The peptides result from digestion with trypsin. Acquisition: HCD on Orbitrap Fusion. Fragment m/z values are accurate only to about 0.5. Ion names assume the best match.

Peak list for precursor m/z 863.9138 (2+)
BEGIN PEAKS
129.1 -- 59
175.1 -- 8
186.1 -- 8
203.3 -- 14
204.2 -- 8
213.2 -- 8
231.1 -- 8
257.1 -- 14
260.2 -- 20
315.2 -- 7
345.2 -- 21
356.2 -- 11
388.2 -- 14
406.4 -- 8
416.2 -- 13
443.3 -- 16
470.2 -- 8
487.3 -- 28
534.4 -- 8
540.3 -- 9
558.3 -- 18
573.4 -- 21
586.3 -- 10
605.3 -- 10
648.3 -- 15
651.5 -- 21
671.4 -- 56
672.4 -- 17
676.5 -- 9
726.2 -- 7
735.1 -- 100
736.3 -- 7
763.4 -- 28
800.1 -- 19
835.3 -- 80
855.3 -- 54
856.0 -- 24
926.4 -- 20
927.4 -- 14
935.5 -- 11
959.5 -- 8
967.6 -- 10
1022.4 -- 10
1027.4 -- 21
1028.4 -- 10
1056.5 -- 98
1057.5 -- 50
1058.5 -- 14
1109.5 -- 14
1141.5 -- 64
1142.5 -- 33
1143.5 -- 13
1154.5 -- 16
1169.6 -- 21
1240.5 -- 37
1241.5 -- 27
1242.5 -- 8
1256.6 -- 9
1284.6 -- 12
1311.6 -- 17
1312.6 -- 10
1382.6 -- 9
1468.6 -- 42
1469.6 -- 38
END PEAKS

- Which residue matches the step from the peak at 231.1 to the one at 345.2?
  The difference is 114.1, which corresponds to asparagine (N), residue mass 114.0.

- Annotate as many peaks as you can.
  175.1 is y1, 203.3 is a2, 213.2 is b2-H2O, 231.1 is b2, 345.2 is b3, 388.2 is a4 or y4-H2O, 406.4 is y4, 416.2 is b4, 470.2 is b5-NH3, 487.3 is b5, 534.4 is y5, 558.3 is a6, 586.3 is b6, 605.3 is y6, 676.5 is y7, 763.4 is y8, 855.3 is p-H2O++, 926.4 is y9, 927.4 is y9 iso1, 1027.4 is y10, 1028.4 is y10 iso1, 1141.5 is y11, 1142.5 is y11 iso1, 1240.5 is y12, 1241.5 is y12 iso1, 1311.6 is y13, 1312.6 is y13 iso1, 1382.6 is y14

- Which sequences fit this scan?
  #1 MVNAAVNTYSAAQSGSR - 99%

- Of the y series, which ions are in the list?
  y1, y4, y5, y6, y7, y8, y9, y10, y11, y12, y13 and y14.

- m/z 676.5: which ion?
  The peak at m/z 676.5 is the ion y7, which here means the last 7 residues (AAQSGSR), charge 1+.

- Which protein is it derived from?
  Neuronal tyrosine-phosphorylated phosphoinositide-3-kinase adapter 2 (Nyap2, Q8BM65), residues 516 to 532.